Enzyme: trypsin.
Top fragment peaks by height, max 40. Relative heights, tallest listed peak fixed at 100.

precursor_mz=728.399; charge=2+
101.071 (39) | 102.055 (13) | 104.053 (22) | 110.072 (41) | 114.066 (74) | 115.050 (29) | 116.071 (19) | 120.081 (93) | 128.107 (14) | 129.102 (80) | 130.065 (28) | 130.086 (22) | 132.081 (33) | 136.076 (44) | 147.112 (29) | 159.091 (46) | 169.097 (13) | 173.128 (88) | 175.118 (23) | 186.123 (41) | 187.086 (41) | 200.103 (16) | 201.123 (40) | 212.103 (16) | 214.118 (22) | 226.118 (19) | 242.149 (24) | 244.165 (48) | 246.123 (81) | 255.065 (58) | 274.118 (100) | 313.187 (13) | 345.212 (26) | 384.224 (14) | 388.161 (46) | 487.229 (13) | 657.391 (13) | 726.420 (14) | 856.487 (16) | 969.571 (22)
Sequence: SWNVLQAALQTPK
Match probability: 0.99
Also possible: none found
Modifications: none
Calculated monoisotopic mass: 1454.7882 Da
Matched intensity: 42%
Bond coverage: 8 of 12
Neutral mass: 1454.783 Da
Residues whose order the peaks leave open: S1-W2, Q6-A7, A8-Q10
Peak labels: 147.112 y(1); 244.165 y(2); 345.212 y(3); 657.391 y(6); 856.487 y(8); 969.571 y(9); 274.118 b(2); 388.161 b(3); 487.229 b(4); 129.102 y(1)-H2O; 130.086 y(1)-NH3; 246.123 a(2); 313.187 internal LQA; 384.224 internal LQAA; 101.071 immonium Q; 159.091 immonium W